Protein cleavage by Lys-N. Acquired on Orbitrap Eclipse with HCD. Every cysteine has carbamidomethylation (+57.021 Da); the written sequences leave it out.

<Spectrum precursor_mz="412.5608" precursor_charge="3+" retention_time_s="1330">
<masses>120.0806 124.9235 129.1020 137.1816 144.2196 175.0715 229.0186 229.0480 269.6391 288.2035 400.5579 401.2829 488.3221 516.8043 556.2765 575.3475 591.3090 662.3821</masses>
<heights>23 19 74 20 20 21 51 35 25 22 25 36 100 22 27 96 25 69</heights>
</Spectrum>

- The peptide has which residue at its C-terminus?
  Leucine or isoleucine, L/I.

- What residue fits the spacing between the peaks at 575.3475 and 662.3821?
  The step is 87.0346; serine (S) has residue mass 87.0320 and matches it.

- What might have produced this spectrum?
  KRDSSSSSLRL
Est. probability: 99%

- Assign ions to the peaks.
  int. SS: 175.0715
y2: 288.2035
y3: 401.2829
y4: 488.3221
b5-18: 556.2765
y5: 575.3475
y6: 662.3821

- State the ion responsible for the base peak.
  m/z 488.3221: y4, the last 4 residues (SLRL), charge 1+.

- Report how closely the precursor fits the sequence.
  The calculated m/z is 412.5616, so the error is -1.9 ppm.

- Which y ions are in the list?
  y2, y3, y4, y5 and y6.